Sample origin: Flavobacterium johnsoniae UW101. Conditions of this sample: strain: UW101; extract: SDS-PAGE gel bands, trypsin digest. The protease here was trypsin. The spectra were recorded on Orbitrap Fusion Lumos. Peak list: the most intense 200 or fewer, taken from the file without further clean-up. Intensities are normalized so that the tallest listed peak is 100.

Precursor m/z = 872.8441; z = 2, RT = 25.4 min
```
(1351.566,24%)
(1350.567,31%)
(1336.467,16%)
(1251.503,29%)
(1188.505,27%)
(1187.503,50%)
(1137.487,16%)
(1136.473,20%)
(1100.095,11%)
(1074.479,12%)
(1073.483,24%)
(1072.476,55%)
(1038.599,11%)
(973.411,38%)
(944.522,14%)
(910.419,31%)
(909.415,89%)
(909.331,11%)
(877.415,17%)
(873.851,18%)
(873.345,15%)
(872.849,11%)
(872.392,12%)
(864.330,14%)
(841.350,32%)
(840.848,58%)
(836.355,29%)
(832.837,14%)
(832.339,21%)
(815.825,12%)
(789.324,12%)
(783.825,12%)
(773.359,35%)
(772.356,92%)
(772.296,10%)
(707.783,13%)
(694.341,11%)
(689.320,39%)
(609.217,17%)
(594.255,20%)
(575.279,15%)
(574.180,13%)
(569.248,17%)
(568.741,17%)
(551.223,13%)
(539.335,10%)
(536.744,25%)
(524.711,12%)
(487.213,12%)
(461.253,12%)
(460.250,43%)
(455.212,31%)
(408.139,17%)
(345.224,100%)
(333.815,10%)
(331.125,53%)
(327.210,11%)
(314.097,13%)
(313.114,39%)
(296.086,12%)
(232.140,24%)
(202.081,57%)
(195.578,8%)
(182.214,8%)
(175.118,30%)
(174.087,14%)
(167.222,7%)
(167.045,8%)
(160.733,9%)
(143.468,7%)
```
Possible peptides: no confident match
Precursor neutral mass: 1743.674 Da